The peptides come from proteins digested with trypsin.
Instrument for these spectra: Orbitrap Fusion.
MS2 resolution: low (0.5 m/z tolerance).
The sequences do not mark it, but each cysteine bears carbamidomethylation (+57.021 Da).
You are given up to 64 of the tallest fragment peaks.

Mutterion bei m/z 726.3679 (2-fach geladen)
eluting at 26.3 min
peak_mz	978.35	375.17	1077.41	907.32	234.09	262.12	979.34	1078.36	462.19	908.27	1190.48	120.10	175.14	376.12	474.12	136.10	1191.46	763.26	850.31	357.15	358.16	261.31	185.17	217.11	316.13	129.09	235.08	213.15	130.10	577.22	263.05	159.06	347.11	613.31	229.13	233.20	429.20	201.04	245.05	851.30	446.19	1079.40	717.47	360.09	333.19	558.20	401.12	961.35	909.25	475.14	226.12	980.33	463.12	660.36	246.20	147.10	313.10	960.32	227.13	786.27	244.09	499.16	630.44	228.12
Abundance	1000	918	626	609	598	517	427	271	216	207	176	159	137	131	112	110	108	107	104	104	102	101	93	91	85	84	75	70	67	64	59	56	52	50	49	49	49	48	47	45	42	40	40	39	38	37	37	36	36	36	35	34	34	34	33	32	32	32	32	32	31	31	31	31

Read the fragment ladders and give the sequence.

The neutral mass of the precursor (m/z 726.3679, 2+) is 1450.721 Da.

y ions: C-terminus first, starting mass water plus a proton (19.018):
y1 175.14: +156.12 = R
y3 375.17: +200.03 = possibly A + E, or L/I + S, or T + V
y4 462.19: +87.02 = S
y5 577.22: +115.03 = D
y6 763.26: +186.04 = W
y7 850.31: +87.05 = S
y8 907.32: +57.01 = G
y9 978.35: +71.03 = A
y10 1077.41: +99.06 = V
y11 1190.48: +113.07 = L/I
What remains between the final y ion and the whole peptide (MH+)? 261.25 = possibly C(+57.02) + T, or F + N, or M(+15.99) + N

b ions, from the N-terminus, starting at a proton (1.007):
b2 262.12: +261.11 = possibly C(+57.02) + T, or F + N, or M(+15.99) + N
b4 474.12: +212.00 = possibly D + P, or L/I + V

Result: [261.11]LVAGSWDS[200.03]R, incomplete where a mass is shown. L is written for L/I.

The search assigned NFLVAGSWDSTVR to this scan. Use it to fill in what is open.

NF accounts for the 261.11 gap (calc. 261.111).
TV accounts for the 200.03 gap (calc. 200.116).
Calculated mass 1450.720 Da; observed 1450.721 Da.

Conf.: 0.99
Annotated peaks: Imm-F (120.10); Imm-W (159.06); y1 (175.14); a2 (234.09); b2-H2O (244.09); b2-NH3 (245.05); b2 (262.12); a3 (347.11); b3-H2O or y3-H2O (357.15); y3 (375.17); y3 isotope (376.12); a4 (446.19); y4 (462.19); y4 isotope (463.12); b4 (474.12); b4 isotope (475.14); y5 (577.22); p-H2O^2 (717.47); y6 (763.26); y7 (850.31); y7 isotope (851.30); y8 (907.32); y8 isotope (908.27); y9-H2O (960.32); y9-NH3 (961.35); y9 (978.35); y9 isotope (979.34); y10 (1077.41); y10 isotope (1078.36); y11 (1190.48); y11 isotope (1191.46)